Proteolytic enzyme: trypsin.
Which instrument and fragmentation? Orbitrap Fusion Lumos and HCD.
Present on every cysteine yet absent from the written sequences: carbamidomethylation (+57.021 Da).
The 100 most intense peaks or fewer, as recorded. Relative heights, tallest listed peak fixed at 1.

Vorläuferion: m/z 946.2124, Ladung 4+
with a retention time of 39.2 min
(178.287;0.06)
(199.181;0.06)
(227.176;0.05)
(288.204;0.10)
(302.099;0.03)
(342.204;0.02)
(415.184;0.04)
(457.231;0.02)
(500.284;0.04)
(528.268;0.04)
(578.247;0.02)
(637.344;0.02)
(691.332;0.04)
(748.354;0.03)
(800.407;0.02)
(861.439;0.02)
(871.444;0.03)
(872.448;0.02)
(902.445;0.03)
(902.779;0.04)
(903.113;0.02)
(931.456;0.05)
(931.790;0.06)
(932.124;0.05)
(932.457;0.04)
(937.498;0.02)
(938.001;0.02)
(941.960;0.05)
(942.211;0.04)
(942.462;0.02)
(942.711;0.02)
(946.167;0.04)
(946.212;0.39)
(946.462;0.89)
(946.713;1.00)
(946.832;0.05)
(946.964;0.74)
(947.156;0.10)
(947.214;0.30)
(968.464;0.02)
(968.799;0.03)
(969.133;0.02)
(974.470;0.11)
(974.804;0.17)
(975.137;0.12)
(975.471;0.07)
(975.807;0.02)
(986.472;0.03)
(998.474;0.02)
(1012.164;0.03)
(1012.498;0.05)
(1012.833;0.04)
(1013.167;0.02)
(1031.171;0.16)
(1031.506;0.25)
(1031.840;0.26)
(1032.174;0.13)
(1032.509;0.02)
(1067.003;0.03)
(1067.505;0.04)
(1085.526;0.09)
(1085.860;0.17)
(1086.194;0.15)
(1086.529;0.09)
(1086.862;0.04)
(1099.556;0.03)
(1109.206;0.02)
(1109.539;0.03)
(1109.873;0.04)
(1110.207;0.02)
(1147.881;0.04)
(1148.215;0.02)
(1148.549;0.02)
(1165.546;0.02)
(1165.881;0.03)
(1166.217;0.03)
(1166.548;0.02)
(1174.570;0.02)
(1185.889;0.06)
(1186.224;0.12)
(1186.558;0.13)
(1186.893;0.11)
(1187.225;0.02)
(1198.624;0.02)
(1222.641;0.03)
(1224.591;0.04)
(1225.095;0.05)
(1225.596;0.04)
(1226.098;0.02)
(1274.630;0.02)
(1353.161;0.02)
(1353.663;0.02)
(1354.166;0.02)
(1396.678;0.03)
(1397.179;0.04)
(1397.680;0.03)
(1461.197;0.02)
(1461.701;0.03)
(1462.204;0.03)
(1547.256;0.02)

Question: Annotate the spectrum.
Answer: 288.204 y_2 +LR; 500.284 y_4 +PD; 637.344 y_5 +H; 800.407 y_6 +Y; 871.444 y_7 +A; 986.472 y_8 +D; 1099.556 y_9 +I; 1198.624 y_10 +V; 998.474 y_17++; 1067.003 y_18++ +H; 1224.591 y_21++ +TTI; 1353.161 y_24++ +GTV; 902.445 y_24+++; 1396.678 y_25++ +S; 931.456 y_25+++; 1461.197 y_26++ +E; 974.470 y_26+++; 1012.164 y_27+++ +I; 1031.171 y_28+++ +G; 1085.526 y_29+++ +Y; 1109.206 y_30+++ +A; 1185.889 y_32+++ +DD; 227.176 b_2 +LL; 342.204 b_3 +D; 457.231 b_4 +D; 528.268 b_5 +A; 691.332 b_6 +Y; 748.354 b_7 +G; 861.439 b_8 +I; 1165.546 b_32+++; 968.464 y_8-H2O; 199.181 a_2; 941.960 p-NH3++++; 946.212 p++++; 302.099 int. DDA; 415.184 int. LDDA; 872.448 y_7 isotope; 902.779 y_24+++ isotope; 903.113 y_24+++ 2nd isotope; 931.790 y_25+++ isotope; 932.124 y_25+++ 2nd isotope; 932.457 y_25+++ 3rd isotope; 942.211 p-NH3++++ isotope; 942.462 p-NH3++++ 2nd isotope; 942.711 p-NH3++++ 3rd isotope; 946.462 p++++ isotope; 946.713 p++++ 2nd isotope; 946.964 p++++ 3rd isotope; 974.804 y_26+++ isotope; 975.137 y_26+++ 2nd isotope; 975.471 y_26+++ 3rd isotope; 1012.498 y_27+++ isotope; 1012.833 y_27+++ 2nd isotope; 1013.167 y_27+++ 3rd isotope; 1031.506 y_28+++ isotope; 1031.840 y_28+++ 2nd isotope; 1032.174 y_28+++ 3rd isotope; 1067.505 y_18++ isotope; 1085.860 y_29+++ isotope; 1086.194 y_29+++ 2nd isotope; 1086.529 y_29+++ 3rd isotope; 1109.539 y_30+++ isotope; 1109.873 y_30+++ 2nd isotope; 1110.207 y_30+++ 3rd isotope; 1165.881 b_32+++ isotope; 1166.217 b_32+++ 2nd isotope; 1166.548 b_32+++ 3rd isotope; 1186.224 y_32+++ isotope; 1186.558 y_32+++ 2nd isotope; 1186.893 y_32+++ 3rd isotope; 1225.095 y_21++ isotope; 1225.596 y_21++ 2nd isotope; 1226.098 y_21++ 3rd isotope; 1353.663 y_24++ isotope; 1354.166 y_24++ 2nd isotope; 1397.179 y_25++ isotope; 1397.680 y_25++ 2nd isotope; 1461.701 y_26++ isotope; 1462.204 y_26++ 2nd isotope

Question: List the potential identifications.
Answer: LLDDAYGIESGTVTTIHSAMHDQQVIDAYHPDLR (99%)

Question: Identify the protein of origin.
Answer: D-erythrose-4-phosphate dehydrogenase (epd, P0A9B8), residues 166 to 199.

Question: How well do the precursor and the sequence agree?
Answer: The calculated m/z is 946.2086, so the error is +4.0 ppm.

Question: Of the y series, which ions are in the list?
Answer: y2, y4, y5, y6, y7, y8, y9, y10, y17, y18, y21, y24, y25, y26, y27, y28, y29, y30 and y32.